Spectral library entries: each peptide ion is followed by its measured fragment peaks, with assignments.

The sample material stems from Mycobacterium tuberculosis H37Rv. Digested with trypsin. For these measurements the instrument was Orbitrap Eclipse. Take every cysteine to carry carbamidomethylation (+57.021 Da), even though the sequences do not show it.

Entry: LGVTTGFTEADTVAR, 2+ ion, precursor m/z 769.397
118.499 3
119.049 4
119.085 3
120.080 4 imm F
129.102 3 internal-GV-CO
136.075 2
157.096 3 internal-GV
171.113 6 b2
175.119 6 y1
181.666 3
183.112 2 internal-VT-H2O
185.092 4 internal-TT-H2O
187.144 2
201.123 6 internal-VT
203.102 4 internal-TT
215.138 2
225.159 6
227.140 2
237.122 2
240.134 6 internal-GVT-H2O
242.113 4
246.156 5 y2
250.118 7
258.144 7 internal-GVT
270.181 11 b3
272.161 2 internal-TVA
278.114 8
306.145 4 internal-TGF
323.172 2
326.209 3
329.191 6
341.182 4
345.225 4 y3
353.218 8 b4-H2O
355.198 3
361.151 10
371.229 9 b4
373.211 3
379.159 3
389.183 2
407.186 2
409.246 2
432.187 3
436.255 6
444.283 2 a5
446.273 18 y4
454.267 6 b5-H2O
472.281 2 b5
493.283 2
505.258 2
511.287 5 b6-H2O
524.759 2 y10-H2O^2
543.789 3
544.293 12
545.274 2
561.300 9 y5
563.283 4
594.768 2
603.796 3
616.798 6
617.291 3
632.337 24 y6
634.812 2 y12^2
675.351 2
676.363 3 b7
694.853 3
698.311 2
719.370 5
742.872 2
743.375 2 y7-H2O
751.395 8
752.319 2
760.389 3 precursor-H2O^2
760.899 3
761.380 25 y7
832.455 2
862.428 67 y8
944.450 3
990.516 4
991.493 4 y9-H2O
992.493 4 y9-H2O+i
1009.497 37 y9
1048.501 4 y10-H2O
1066.518 100 y10
1086.572 13
1087.575 35
1123.538 2
1149.549 5 y11-H2O
1157.620 2
1158.616 5
1167.567 70 y11
1167.870 2
1207.575 8
1232.594 3
1250.584 2
1251.620 3
1259.666 4
1260.641 3
1268.616 48 y12
1424.716 2 y14
Confidence: 99%

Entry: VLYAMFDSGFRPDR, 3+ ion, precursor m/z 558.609
110.071 2
120.081 7 imm F
127.086 3
129.102 2
136.076 17 imm Y
157.133 22
169.097 3
169.134 2
175.119 18 y1
181.664 5
183.149 40
185.128 45
185.165 59 a2
201.123 3
207.113 8
211.144 27
213.160 16 b2
232.140 5
233.166 3
234.638 6
235.108 9
239.176 7
249.159 4
251.122 3
263.102 3
277.154 2
284.125 2
284.197 6
298.140 11
311.675 25
328.186 2
331.208 9
358.214 7 b3-H2O
367.189 4
370.172 2 y3-NH3
376.188 4
387.198 7 y3
413.170 2
414.271 6
417.715 36 y7^2
451.237 4
460.241 57
464.574 26
468.269 4
473.240 43
475.228 3 y8^2
517.756 9
525.291 6 y4-H2O
541.249 2
548.763 15 y9^2
560.235 4
562.307 3
570.295 4
572.305 2
587.382 2
591.289 13
605.316 2
614.283 35 y10^2
622.223 3
622.342 73
641.329 7
647.829 7
649.801 45 y11^2
660.313 3
673.318 2
674.393 2
675.394 5
696.357 28
722.329 4 y12-H2O^2
730.367 3 y6-NH3
731.117 2
731.333 100 y12^2
731.958 2
733.380 3
745.885 3
751.385 10
762.383 2
770.371 9
787.874 15 y13^2
817.396 4 y7-NH3
822.420 7
834.417 2 y7
838.499 3
839.507 8
902.490 6
903.505 19
904.496 15
919.473 91
922.408 3
932.421 4 y8-NH3
1034.497 23
1061.490 2
1075.452 2
1079.490 5 y9-NH3
1124.478 3
1181.564 24
1287.549 8
1288.532 4
1294.650 3
1305.573 2
Confidence: 99%

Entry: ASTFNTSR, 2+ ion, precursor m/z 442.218
112.086 4 imm R-NH3
113.071 11
115.021 6
115.075 10
116.071 10
117.091 67
120.081 47 imm F
120.880 4
123.080 9
124.080 6
126.055 9
127.086 6
129.102 14
130.086 6
131.081 16 a2
133.064 21
133.086 100
136.076 31
141.102 8
143.081 5
145.086 14
147.114 8
152.912 6
153.090 5
157.097 14
158.092 22 y1-NH3
159.076 10 b2
160.042 5
167.081 7
168.068 8
171.077 15
173.130 14
175.119 56 y1
175.133 38
176.562 6
177.112 28
181.666 14
185.093 9
189.085 6
199.070 7
201.123 13
221.129 37
224.103 13
232.140 7
233.175 22
240.136 9
241.092 8
242.113 14 b3-H2O
245.125 13 y2-NH3
254.112 8
262.123 9
262.151 44 y2
270.114 10
326.152 15
328.120 12
347.802 7
360.155 8
362.270 7
363.199 26 y3
367.139 9
375.236 34
424.156 19
460.217 31 y4-NH3
477.243 86 y4
538.301 26
556.320 17
612.298 9
613.337 22
624.312 89 y5
667.347 8
681.339 9
700.374 65
725.360 56 y6
769.392 16
776.376 9
787.407 94
812.394 13 y7
Confidence: 99%

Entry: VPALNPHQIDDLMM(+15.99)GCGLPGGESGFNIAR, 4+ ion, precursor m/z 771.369
120.080 7 imm F
122.724 3
122.733 3
133.042 3 imm C(cam)
136.075 4
147.111 2
155.080 5 internal-PG
157.133 2 internal-AL-CO
169.097 2 internal-PA
175.118 6 y1
181.666 4
184.071 2
185.128 2 internal-AL
205.063 3 internal-M(+15.99)G
212.102 6 internal-NP
246.155 2 y2
268.165 2 b3
274.085 2
282.180 4 internal-PAL
313.150 3
331.106 3
336.105 3 internal-MM(+15.99)G
341.146 8 internal-PGGE
359.202 3
381.248 2 b4
396.224 5 internal-PALN
428.213 3
473.285 3 y4
495.293 4 b5
531.259 10
543.773 3 y11-H2O^2
549.298 2
550.272 2
551.268 4
551.940 3
552.276 4
552.775 62 y11^2
571.282 3
573.280 2
573.599 2
599.807 4
600.805 13 b11^2
607.812 6
620.348 3 y5
643.348 8
657.346 25 b12^2
673.333 5
677.370 9 y6
686.450 8
712.434 12
722.868 16 b13^2
735.376 5
744.358 3
747.368 3 y7-NH3
753.384 2
762.904 3
764.403 18 y7
796.385 6 b14^2
818.437 3
824.892 5 b15^2
826.358 2
833.915 3
856.930 2
857.452 4 b8
859.435 4
869.408 4
872.438 5
875.449 9 y8-H2O
883.895 6
884.383 2
887.431 3
887.921 6
888.428 10
891.419 3
893.440 6 y8
894.461 2
901.424 3 y25^3
911.409 2
919.426 4
926.427 3
933.427 10 b17^2
950.462 13 y9
959.461 5
969.549 3
970.548 3 b9
976.465 4
990.478 3 y10-NH3
1003.493 2
1007.490 21 y10
1055.512 3
1085.562 3 b10
1086.550 4 y11-H2O
1087.530 4 y11-NH3
1097.590 4
1101.531 2
1104.544 100 y11
1197.592 6
1200.601 6 b11
1313.677 4 b12
1444.726 4 b13
Confidence: 98%